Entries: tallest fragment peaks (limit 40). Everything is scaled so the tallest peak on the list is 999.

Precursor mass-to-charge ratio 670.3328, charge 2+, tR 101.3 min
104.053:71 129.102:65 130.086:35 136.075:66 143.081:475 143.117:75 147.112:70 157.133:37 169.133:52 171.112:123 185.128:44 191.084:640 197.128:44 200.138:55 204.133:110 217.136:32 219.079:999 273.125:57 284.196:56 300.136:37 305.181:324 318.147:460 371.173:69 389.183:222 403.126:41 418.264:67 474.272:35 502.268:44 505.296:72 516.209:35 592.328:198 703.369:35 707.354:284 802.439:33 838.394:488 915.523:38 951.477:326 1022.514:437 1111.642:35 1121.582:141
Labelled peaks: 147.112 [y_1], 204.133 [y_2], 305.181 [y_3], 418.264 [y_4], 505.296 [y_5], 592.328 [y_6], 707.354 [y_7], 838.394 [y_8], 951.477 [y_9], 1022.514 [y_10], 1121.582 [y_11], 219.079 [b_2], 318.147 [b_3], 389.183 [b_4], 502.268 [b_5], 129.102 [y_1-H2O], 130.086 [y_1-NH3], 300.136 [b_3-H2O], 371.173 [b_4-H2O], 191.084 [a_2], 474.272 [a_5], 143.117 [int(VA-CO)], 157.133 [int(AL-CO)], 171.112 [int(VA)], 185.128 [int(AL)], 284.196 [int(VAL)], 104.053 [imm. M]
ID: SMVALMDSSITGK - 99%
Mods: none
Chemical formula: C55H98N14O20S2
Explained intensity: 85%
Cleavages seen: 11 of 12
Protein: Calpain-1 catalytic subunit-like (LOC115565931, A0A671WT99)
Protein's organism: Sparus aurata
Observed mass: 1338.651 Da

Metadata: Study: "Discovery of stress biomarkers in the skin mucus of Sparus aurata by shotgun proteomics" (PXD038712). Sample source (organism): Sparus aurata. Sample conditions: material: skin mucus; treatment: repeated net-handling. The protein sample was treated with trypsin for digestion. Measured on Q Exactive.